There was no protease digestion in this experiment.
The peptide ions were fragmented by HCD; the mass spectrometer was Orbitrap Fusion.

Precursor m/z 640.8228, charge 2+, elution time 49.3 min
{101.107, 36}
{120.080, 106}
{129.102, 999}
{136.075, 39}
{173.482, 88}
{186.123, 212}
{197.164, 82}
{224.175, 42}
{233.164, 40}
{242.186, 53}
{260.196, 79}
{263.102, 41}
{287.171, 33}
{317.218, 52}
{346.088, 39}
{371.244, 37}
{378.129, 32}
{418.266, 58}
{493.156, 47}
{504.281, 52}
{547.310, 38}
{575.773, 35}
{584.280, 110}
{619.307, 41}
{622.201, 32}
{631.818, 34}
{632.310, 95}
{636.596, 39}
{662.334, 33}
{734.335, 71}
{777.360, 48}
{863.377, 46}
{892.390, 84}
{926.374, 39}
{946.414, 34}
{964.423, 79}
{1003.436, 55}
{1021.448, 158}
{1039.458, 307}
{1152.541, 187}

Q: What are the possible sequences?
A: KLFDDDETGKI [99%]

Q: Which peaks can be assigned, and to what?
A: 260.196 = y2, 317.218 = y3, 418.266 = y4, 547.310 = y5, 662.334 = y6, 777.360 = y7, 892.390 = y8, 1039.458 = y9, 1152.541 = y10, 242.186 = b2, 504.281 = b4, 619.307 = b5, 734.335 = b6, 863.377 = b7, 964.423 = b8, 1021.448 = b9, 224.175 = b2-H2O, 371.244 = b3-H2O, 946.414 = b8-H2O, 1003.436 = b9-H2O, 101.107 = a1, 631.818 = parent-H2O++, 632.310 = parent-NH3++, 186.123 = int(GK), 263.102 = int(FD), 287.171 = int(TGK), 346.088 = int(DDD), 378.129 = int(FDD), 493.156 = int(FDDD), 120.080 = Imm-F

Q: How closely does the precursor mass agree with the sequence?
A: The theoretical value, m/z 640.8221, yields a relative error of +1.1 ppm.

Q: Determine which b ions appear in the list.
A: b2, b4, b5, b6, b7, b8 and b9.

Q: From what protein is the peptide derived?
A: Centrin-2 (CETN2, P41208), residues 111 to 121.